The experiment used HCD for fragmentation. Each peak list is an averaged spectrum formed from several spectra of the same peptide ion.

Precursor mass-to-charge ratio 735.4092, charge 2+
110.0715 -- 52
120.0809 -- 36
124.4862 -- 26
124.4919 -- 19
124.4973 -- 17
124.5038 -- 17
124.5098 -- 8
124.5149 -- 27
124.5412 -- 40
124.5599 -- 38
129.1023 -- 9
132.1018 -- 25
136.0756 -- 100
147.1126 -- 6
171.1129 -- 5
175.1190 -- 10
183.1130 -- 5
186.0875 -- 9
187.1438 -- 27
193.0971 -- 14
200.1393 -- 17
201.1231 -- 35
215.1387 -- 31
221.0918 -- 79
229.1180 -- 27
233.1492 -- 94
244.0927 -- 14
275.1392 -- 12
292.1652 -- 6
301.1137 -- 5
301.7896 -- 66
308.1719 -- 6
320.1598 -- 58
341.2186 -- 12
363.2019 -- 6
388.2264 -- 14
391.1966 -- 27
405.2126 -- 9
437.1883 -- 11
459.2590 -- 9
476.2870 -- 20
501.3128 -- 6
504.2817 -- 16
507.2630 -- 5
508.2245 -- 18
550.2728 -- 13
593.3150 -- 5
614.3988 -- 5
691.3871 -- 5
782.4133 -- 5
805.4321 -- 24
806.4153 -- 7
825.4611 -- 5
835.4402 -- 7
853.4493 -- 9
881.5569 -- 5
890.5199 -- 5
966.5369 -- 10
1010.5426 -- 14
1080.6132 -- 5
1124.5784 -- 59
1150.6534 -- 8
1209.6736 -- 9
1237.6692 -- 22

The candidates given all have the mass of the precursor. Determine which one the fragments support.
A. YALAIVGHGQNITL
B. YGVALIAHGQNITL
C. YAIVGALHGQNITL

B; YGVALIAHGQNITL.

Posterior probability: 99%
Ions assigned: 110.0715 -> immonium H; 132.1018 -> y1; 136.0756 -> immonium Y; 171.1129 -> int VA; 186.0875 -> int GQ; 193.0971 -> a2; 215.1387 -> y2-H2O; 221.0918 -> b2; 233.1492 -> y2; 292.1652 -> a3; 320.1598 -> b3; 341.2186 -> int GVAL; 363.2019 -> a4; 391.1966 -> b4; 437.1883 -> int HGQN; 476.2870 -> a5; 504.2817 -> b5; 782.4133 -> y7; 825.4611 -> b8; 835.4402 -> y8-H2O; 853.4493 -> y8; 966.5369 -> y9; 1010.5426 -> b10; 1124.5784 -> b11; 1150.6534 -> y11; 1209.6736 -> a12; 1237.6692 -> b12